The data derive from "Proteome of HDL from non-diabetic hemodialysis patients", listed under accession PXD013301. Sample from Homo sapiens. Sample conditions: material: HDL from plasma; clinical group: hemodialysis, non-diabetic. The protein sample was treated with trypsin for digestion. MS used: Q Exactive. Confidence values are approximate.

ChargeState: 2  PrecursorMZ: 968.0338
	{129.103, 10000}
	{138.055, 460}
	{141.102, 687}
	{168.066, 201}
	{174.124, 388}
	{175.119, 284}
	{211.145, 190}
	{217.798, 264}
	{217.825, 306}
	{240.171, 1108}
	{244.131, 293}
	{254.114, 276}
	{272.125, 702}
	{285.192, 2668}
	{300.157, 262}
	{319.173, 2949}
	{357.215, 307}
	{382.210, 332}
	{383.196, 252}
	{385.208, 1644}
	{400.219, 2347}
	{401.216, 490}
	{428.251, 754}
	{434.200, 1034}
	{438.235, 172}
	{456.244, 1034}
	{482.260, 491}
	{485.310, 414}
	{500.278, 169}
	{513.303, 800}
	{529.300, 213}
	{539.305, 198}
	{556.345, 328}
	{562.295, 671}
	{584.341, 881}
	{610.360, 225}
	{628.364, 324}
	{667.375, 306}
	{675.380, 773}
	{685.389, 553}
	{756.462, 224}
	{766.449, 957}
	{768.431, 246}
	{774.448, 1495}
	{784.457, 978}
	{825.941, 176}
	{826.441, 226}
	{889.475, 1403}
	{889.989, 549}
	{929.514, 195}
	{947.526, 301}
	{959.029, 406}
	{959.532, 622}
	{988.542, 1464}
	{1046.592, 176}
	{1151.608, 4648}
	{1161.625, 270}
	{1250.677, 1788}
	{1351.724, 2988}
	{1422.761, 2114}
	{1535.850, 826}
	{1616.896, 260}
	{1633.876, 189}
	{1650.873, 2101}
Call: (cam)-VKDLATVYVDVLKDSGR, moderate or VK(cam)DLATVYVDVLKDSGR, very weak
These differ only in where the modification sits.
Identified fragments (first sequence):
129.10  a(1)
175.12  y(1)
244.13  int. KD
285.19  b(2)
300.16  int. DLA
319.17  y(3)
357.22  int. KDL
382.21  b(3)-H2O
383.20  b(3)-NH3
400.22  b(3)
428.25  int. KDLA
434.20  y(4)
485.31  a(4)
513.30  b(4)
556.35  a(5)
562.30  y(5)
584.34  b(5)
667.38  b(6)-H2O
675.38  y(6)
685.39  b(6)
756.46  a(7)
766.45  b(7)-H2O
768.43  y(14)^2
774.45  y(7)
784.46  b(7)
825.94  y(15)^2
826.44  y(15)^2 M+1
889.48  y(8)
889.99  y(16)^2
929.51  b(8)-H2O
947.53  b(8)
959.03  precursor-H2O^2
959.53  precursor-H2O^2 M+1
988.54  y(9)
1046.59  b(9)
1151.61  y(10)
1161.63  b(10)
1250.68  y(11)
1351.72  y(12)
1422.76  y(13)
1535.85  y(14)
1616.90  b(14)
1650.87  y(15)